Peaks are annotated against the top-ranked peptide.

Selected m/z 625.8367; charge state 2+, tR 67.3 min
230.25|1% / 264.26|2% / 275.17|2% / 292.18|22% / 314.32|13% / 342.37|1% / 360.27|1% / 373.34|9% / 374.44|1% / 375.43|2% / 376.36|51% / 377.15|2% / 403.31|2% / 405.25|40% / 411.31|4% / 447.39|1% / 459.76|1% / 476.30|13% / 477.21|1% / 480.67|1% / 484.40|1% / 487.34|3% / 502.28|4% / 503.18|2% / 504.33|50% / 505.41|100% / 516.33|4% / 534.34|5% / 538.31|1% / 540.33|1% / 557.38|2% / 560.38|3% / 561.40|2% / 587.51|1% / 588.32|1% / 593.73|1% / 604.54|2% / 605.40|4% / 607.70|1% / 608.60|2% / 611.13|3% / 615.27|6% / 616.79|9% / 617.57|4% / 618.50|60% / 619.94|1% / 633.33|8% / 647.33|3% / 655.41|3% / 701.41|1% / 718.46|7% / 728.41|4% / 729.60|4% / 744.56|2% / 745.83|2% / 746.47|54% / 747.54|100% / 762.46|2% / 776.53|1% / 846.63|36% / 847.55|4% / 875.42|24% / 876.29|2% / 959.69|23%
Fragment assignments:
505.41  y2
747.54  y4
618.50  y3
746.47  b6
376.36  y1
504.33  b4
405.25  b3
846.63  y5
875.42  b7
959.69  y6
292.18  b2
476.30  a4
616.79  p-H2O(2+)
633.33  b5
718.46  a6
615.27  b5-H2O
728.41  b6-H2O
605.40  a5
560.38  y7(2+)
487.34  y2-H2O
876.29  b7 M+1
275.17  b2-NH3
Putative peptide: MC[Carbamidomethyl]LVEIEK[TMT6plex] [99%]
Modifications: carbamidomethylation on C2 and a TMT 6/10/11-plex tag on K8
Elemental formula: C51[13C]4H96N11[15N]O16S2
Calculated mass: 1249.6613 Da
Precursor error: -2.0 ppm
Backbone bonds with an ion: 7 of 7
From protein: NADH-ubiquinone oxidoreductase 75 kDa subunit, mitochondrial (Ndufs1, Q91VD9)
Protein's organism: Mus musculus
Order not shown by the fragments: none

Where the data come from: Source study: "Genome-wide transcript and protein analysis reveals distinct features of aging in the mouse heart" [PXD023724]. This sample is of Mus musculus origin. Proteolytic enzyme: trypsin. Instrument used: Orbitrap Fusion. Fragmentation used: CID. The fragment scans are low resolution (about ±0.5 m/z).